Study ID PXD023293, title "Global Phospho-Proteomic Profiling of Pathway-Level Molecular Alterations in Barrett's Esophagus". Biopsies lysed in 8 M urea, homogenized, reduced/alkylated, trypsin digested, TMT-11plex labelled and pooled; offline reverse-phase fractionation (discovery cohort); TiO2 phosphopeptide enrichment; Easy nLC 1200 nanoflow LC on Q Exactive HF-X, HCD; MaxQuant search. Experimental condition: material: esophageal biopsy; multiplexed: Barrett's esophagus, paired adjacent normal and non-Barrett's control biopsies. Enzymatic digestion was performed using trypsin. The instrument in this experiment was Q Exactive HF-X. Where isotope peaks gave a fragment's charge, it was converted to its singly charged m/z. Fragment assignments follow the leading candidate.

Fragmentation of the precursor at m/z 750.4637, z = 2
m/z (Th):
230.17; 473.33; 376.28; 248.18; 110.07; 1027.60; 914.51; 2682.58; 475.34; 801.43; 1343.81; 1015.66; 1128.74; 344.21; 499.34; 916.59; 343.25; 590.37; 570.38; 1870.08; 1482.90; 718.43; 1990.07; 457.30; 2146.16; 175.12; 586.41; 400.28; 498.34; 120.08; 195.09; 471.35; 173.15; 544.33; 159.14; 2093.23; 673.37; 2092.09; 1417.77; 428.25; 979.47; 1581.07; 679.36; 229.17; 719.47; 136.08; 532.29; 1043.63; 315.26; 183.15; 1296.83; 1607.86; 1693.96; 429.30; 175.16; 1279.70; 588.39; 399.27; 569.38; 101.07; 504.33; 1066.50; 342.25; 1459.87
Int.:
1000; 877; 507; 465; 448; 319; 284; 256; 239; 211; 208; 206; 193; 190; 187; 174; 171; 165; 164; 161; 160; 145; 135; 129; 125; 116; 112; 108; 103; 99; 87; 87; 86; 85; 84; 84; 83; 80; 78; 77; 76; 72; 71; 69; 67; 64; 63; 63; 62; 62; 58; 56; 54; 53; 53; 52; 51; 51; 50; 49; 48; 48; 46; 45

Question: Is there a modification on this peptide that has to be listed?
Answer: The answer is yes: a TMT 6/10/11-plex tag on the N-terminus and a TMT 6/10/11-plex tag on K9.

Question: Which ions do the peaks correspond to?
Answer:
- 376.28: y(1)+
- 473.33: y(2)+
- 586.41: y(3)+
- 1043.63: y(7)+
- 344.21: b(1)+
- 457.30: b(2)+
- 544.33: b(3)+
- 673.37: b(4)+
- 801.43: b(5)+
- 914.51: b(6)+
- 1027.60: b(7)+
- 429.30: a(2)+
- 101.07: imm. Q
- 230.17: intact tag

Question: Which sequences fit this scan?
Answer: (+229.16)-NLSEQLLPK(+229.16), very strong, 99%